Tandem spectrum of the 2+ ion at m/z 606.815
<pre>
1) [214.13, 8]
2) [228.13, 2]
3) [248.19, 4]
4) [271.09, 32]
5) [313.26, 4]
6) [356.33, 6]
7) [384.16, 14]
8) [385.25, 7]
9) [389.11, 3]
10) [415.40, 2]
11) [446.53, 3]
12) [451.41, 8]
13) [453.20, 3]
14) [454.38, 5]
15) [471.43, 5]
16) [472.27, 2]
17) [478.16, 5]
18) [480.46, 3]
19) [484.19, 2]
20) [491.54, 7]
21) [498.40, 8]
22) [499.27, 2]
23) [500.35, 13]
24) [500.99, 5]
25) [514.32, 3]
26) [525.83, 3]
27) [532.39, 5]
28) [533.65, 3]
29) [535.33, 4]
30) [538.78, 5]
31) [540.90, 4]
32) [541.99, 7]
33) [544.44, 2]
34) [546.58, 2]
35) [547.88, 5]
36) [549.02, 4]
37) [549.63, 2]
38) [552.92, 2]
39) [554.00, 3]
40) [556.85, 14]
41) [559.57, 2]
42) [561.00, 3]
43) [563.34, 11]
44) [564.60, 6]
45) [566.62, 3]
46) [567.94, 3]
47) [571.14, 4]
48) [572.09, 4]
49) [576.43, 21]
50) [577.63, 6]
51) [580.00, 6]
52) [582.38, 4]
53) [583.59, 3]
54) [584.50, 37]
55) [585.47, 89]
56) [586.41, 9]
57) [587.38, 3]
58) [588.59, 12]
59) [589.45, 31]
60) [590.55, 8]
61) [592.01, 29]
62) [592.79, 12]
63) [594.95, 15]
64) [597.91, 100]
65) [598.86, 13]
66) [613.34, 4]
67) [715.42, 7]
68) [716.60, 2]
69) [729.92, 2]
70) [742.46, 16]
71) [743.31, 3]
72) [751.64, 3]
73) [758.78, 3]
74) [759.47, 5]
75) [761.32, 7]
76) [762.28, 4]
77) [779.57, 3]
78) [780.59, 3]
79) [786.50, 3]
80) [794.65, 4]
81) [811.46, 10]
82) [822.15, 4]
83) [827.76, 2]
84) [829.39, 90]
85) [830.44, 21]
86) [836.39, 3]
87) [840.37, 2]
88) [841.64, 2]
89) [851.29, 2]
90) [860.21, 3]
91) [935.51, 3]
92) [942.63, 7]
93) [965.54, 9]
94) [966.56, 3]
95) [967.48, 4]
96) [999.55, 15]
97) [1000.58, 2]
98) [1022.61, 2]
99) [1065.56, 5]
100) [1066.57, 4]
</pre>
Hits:
- (carb)-GLGISEDLHTK - high, 90%
Modifications: carbamylation on the N-terminus | Molecular formula: C51H85N15O19 | Monoisotopic mass: 1211.6146 Da | Explained intensity: 42% | Bonds covered: 8 of 10 | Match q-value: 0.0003 | From protein: Uncharacterized ABC transporter ATP-binding protein YkpA (ykpA, O31716) | Location: 141-151 | Organism: Bacillus subtilis | Precursor neutral mass: 1211.615 Da | Order not shown by the fragments: L8-H9, T10-K11
What each peak is: 214.13 (b2); 248.19 (y2); 271.09 (b3); 356.33 (a4); 384.16 (b4); 453.20 (b5-H2O); 498.40 (y4); 499.27 (y4 isotope); 500.35 (y9^2+); 556.85 (y10^2+); 582.38 (b6-H2O); 597.91 (parent-H2O^2+); 613.34 (y5); 715.42 (b7); 716.60 (b7 isotope); 742.46 (y6); 743.31 (y6 isotope); 811.46 (y7-H2O); 829.39 (y7); 830.44 (y7 isotope); 965.54 (b9); 966.56 (b9 isotope); 999.55 (y9); 1000.58 (y9 isotope)

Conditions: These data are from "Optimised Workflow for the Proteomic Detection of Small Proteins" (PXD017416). The sample derives from Bacillus subtilis subsp. subtilis str. 168. The sample: strain: 168 trp+; material: cells; extract: Lys-C digest; method: LTQ Orbitrap Elite, CID. These are CID spectra. Expect fragment mass errors of up to 0.5 m/z.